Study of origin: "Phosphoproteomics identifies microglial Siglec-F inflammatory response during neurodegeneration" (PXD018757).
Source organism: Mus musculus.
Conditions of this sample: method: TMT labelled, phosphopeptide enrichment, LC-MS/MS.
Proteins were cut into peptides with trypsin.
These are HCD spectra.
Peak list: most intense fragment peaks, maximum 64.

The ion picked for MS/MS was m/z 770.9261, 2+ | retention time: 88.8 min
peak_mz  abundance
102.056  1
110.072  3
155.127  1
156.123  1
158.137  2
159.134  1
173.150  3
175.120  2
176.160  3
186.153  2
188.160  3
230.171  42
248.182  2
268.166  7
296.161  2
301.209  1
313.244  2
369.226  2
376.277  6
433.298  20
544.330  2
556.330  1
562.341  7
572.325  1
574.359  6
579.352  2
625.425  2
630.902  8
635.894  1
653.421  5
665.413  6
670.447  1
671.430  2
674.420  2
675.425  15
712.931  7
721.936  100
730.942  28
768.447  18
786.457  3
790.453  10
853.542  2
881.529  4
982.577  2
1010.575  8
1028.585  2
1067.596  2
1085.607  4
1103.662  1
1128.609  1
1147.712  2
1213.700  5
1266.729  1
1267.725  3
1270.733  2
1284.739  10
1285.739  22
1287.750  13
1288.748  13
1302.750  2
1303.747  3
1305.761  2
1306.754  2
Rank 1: (ac)-AS(ph)LK(tmt)DLEGK(tmt) - 99%
Chemical formula: C59[13C]8H116N13[15N]2O23P
Error: +4.0 ppm
Bonds covered: 7 of 8
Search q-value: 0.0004
Source protein: Fatty acid-binding protein 5 (Fabp5, Q05816)
Species: Mus musculus
Measured neutral mass: 1539.838 Da
Stretches of unproven order: A1-S2
Assignments: 376.277 is y1, 433.298 is y2, 562.341 is y3, 675.425 is y4, 790.453 is y5, 1147.712 is y6, 574.359 is y6²⁺, 630.902 is y7²⁺, 544.330 is y3-H2O, 665.413 is y8-H3PO4²⁺, 296.161 is b3-H3PO4, 653.421 is b4-H3PO4, 768.447 is b5-H3PO4, 881.529 is b6-H3PO4, 1010.575 is b7-H3PO4, 1067.596 is b8-H3PO4, 721.936 is p-H3PO4²⁺, 102.056 is imm E, 230.171 is cleaved tag